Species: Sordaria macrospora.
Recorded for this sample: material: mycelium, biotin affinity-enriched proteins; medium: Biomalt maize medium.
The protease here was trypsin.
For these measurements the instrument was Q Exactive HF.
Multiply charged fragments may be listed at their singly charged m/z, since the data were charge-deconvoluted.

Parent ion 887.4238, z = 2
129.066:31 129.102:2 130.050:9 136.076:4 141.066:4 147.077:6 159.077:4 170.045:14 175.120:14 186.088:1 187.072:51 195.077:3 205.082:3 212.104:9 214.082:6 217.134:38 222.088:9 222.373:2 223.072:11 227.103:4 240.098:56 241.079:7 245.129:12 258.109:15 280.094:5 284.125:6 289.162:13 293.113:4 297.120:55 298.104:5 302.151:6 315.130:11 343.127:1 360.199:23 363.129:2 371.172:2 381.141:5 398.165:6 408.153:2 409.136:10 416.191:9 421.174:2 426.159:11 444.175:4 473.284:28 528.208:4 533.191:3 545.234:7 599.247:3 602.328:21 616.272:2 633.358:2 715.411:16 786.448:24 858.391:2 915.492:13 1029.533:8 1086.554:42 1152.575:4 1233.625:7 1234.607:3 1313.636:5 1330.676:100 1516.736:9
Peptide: EQGEPFGNEALELANR
Confidence in the match: 99%
Mods: none
Chemical formula: C75H116N22O28
Theoretical neutral mass: 1772.8329 Da
Intensity explained: 78%
Backbone bonds with an ion: 14 of 15
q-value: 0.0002
Precursor neutral mass: 1772.833 Da
Marked peaks: 159.077 is GE-CO internal, 175.120 is y1+, 186.088 is QG internal, 187.072 is GE internal, 217.134 is PF-CO internal, 227.103 is EP internal, 240.098 is b2-H2O+, 241.079 is b2-NH3+, 245.129 is PF internal, 258.109 is b2+, 284.125 is GEP internal, 289.162 is y2+, 297.120 is b3-H2O+, 298.104 is b3-NH3+, 302.151 is PFG internal, 315.130 is b3+, 360.199 is y3+, 416.191 is PFGN internal, 426.159 is b4-H2O+, 444.175 is b4+, 473.284 is y4+, 545.234 is PFGNE internal, 602.328 is y5+, 616.272 is PFGNEA internal, 715.411 is y6+, 786.448 is y7+, 915.492 is y8+, 1029.533 is y9+, 1086.554 is y10+, 1233.625 is y11+, 1330.676 is y12+, 1516.736 is y14+